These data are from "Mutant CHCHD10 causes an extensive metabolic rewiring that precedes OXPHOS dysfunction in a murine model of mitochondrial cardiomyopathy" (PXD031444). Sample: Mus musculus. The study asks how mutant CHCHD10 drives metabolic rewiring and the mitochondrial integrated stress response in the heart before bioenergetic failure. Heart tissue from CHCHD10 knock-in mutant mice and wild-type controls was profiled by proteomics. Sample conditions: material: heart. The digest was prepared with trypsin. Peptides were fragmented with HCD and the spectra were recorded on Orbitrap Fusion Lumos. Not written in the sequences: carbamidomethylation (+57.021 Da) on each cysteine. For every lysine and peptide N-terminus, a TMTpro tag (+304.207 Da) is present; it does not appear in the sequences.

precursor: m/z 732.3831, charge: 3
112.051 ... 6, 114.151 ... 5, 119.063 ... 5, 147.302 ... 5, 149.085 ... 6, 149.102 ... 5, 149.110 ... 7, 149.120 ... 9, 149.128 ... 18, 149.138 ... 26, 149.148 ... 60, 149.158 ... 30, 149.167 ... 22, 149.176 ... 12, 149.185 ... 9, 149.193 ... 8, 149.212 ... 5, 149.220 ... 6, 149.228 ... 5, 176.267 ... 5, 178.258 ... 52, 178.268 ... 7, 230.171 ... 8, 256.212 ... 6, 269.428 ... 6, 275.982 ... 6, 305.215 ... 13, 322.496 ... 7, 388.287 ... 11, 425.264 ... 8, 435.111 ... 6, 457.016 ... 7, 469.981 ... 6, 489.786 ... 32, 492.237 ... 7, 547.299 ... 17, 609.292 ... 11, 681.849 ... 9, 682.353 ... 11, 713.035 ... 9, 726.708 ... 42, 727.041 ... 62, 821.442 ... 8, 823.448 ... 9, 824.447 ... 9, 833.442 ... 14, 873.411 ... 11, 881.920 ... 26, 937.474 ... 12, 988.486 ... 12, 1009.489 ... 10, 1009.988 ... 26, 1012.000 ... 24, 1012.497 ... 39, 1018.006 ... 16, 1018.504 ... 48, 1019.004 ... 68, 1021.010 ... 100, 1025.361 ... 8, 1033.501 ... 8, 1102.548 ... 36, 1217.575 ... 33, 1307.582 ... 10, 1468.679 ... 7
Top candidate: ERNEGPDDEQNRK [90%]
Modified residues: only the fixed ones; Chemical formula: C77[13C]14H149N25[15N]4O33; Monoisotopic mass: 2194.1224 Da; Protein match: Palmdelphin (Palmd, Q9JHU2); Protein positions: 158-170
Peaks accounted for:
112.051 ... 6 ?, 114.151 ... 5 ?, 119.063 ... 5 ?, 147.302 ... 5 ?, 149.085 ... 6 ?, 149.102 ... 5 ?, 149.110 ... 7 ?, 149.120 ... 9 ?, 149.128 ... 18 ?, 149.138 ... 26 ?, 149.148 ... 60 ?, 149.158 ... 30 ?, 149.167 ... 22 ?, 149.176 ... 12 ?, 149.185 ... 9 ?, 149.193 ... 8 ?, 149.212 ... 5 ?, 149.220 ... 6 ?, 149.228 ... 5 ?, 176.267 ... 5 ?, 178.258 ... 52 ?, 178.268 ... 7 ?, 230.171 ... 8 ?, 256.212 ... 6 ?, 269.428 ... 6 ?, 275.982 ... 6 ?, 305.215 ... 13 intact tag, 322.496 ... 7 ?, 388.287 ... 11 ?, 425.264 ... 8 y4++, 435.111 ... 6 ?, 457.016 ... 7 ?, 469.981 ... 6 ?, 489.786 ... 32 y5++, 492.237 ... 7 ?, 547.299 ... 17 y6++, 609.292 ... 11 b8++, 681.849 ... 9 y9++, 682.353 ... 11 y9++ isotope, 713.035 ... 9 ?, 726.708 ... 42 precursor-NH3+++, 727.041 ... 62 precursor-NH3+++ isotope, 821.442 ... 8 ?, 823.448 ... 9 ?, 824.447 ... 9 ?, 833.442 ... 14 b4+, 873.411 ... 11 ?, 881.920 ... 26 ?, 937.474 ... 12 ?, 988.486 ... 12 ?, 1009.489 ... 10 ?, 1009.988 ... 26 ?, 1012.000 ... 24 ?, 1012.497 ... 39 ?, 1018.006 ... 16 ?, 1018.504 ... 48 ?, 1019.004 ... 68 ?, 1021.010 ... 100 ?, 1025.361 ... 8 ?, 1033.501 ... 8 ?, 1102.548 ... 36 b7+, 1217.575 ... 33 b8+, 1307.582 ... 10 ?, 1468.679 ... 7 ?